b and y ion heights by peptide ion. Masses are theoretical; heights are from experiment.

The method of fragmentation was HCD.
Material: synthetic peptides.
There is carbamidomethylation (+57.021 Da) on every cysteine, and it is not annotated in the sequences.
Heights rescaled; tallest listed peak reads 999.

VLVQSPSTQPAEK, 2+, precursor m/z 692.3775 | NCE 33
213.160 : 999 b2
444.245 : 809 y4
857.436 : 799 y8
944.468 : 639 y9
1072.527 : 180 y10
1171.595 : 170 y11
312.228 : 130 b3
429.222 : 100 y8++
673.352 : 80 y6
760.384 : 80 y7
147.113 : 70 y1
572.304 : 70 y5
276.155 : 60 y2
347.193 : 40 y3
527.319 : 40 b5
440.287 : 30 b4
472.738 : 20 y9++
536.767 : 20 y10++
586.301 : 10 y11++

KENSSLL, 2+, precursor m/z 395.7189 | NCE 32
132.102 : 999 y1
546.252 : 300 b5
659.336 : 150 b6
258.145 : 130 b2
459.220 : 100 b4
372.188 : 70 b3
245.186 : 60 y2

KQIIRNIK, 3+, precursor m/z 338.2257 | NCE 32
643.425 : 999 y5
147.113 : 744 y1
433.782 : 627 b7++
530.341 : 418 y4
378.758 : 372 y6++
370.245 : 209 b3
753.473 : 186 b6
377.240 : 163 b6++
442.787 : 163 y7++
257.161 : 139 b2

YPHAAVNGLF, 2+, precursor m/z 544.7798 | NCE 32
166.086 : 999 y1
810.389 : 649 b8
639.325 : 210 b6
923.473 : 180 b9
469.219 : 140 b4
540.257 : 110 b5
279.170 : 90 y2
377.188 : 80 b7++
398.182 : 50 b3
753.368 : 40 b7

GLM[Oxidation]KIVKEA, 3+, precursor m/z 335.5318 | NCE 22
417.741 : 999 y7++
446.261 : 230 y4
347.193 : 140 y3
171.113 : 100 b2
559.345 : 100 y5
474.283 : 80 y8++
458.270 : 50 b8++
318.148 : 30 b3
344.224 : 30 y6++
280.167 : 20 b5++
393.749 : 20 b7++
687.440 : 20 y6
219.098 : 10 y2

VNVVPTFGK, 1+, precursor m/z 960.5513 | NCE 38
214.119 : 999 b2
313.187 : 430 b3
351.203 : 300 y3
549.303 : 280 y5
204.134 : 150 y2
452.250 : 110 y4
147.113 : 50 y1
648.372 : 20 y6

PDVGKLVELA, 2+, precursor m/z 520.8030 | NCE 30
213.087 : 999 b2
838.467 : 719 b8
203.139 : 509 y2
476.279 : 480 b9++
419.737 : 420 b8++
828.519 : 380 y8
943.546 : 370 y9
729.451 : 320 y7
709.424 : 260 b7
312.155 : 250 b3
610.356 : 230 b6
497.272 : 180 b5
332.182 : 80 y3
951.551 : 80 b9
355.216 : 60 b7++
369.177 : 60 b4
672.429 : 40 y6
305.682 : 30 b6++

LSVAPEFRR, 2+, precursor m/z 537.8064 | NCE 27
704.384 : 999 y5
175.119 : 719 y1
481.264 : 679 y8++
352.696 : 629 y5++
388.214 : 539 y6++
437.748 : 410 y7++
775.421 : 390 y6
201.123 : 360 b2
300.192 : 340 b3
900.494 : 330 b8
478.288 : 320 y3
371.229 : 240 b4
874.489 : 130 y7
961.521 : 110 y8
597.324 : 80 b6

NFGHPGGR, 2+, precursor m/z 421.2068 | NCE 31
386.215 : 999 y4
580.295 : 430 y6
523.274 : 110 y5
262.140 : 80 y5++
364.185 : 80 y7++
290.651 : 70 y6++
262.119 : 60 b2
289.162 : 40 y3
456.199 : 40 b4
175.119 : 30 y1
319.140 : 30 b3
727.363 : 30 y7
193.611 : 10 y4++

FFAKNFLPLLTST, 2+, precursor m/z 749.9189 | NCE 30
868.472 : 999 b7
631.366 : 639 y6
483.266 : 629 b8++
1078.608 : 599 b9
207.098 : 440 y2
1191.693 : 290 b10
295.144 : 280 b2
308.145 : 220 y3
755.388 : 220 b6
539.808 : 190 b9++
120.066 : 140 y1
434.739 : 140 b7++
608.319 : 130 b5
646.874 : 120 b11++
421.229 : 110 y4
366.181 : 90 b3
965.524 : 90 b8
596.350 : 70 b10++
744.450 : 60 y7
1292.740 : 50 b11
1204.694 : 40 y11
378.197 : 20 b6++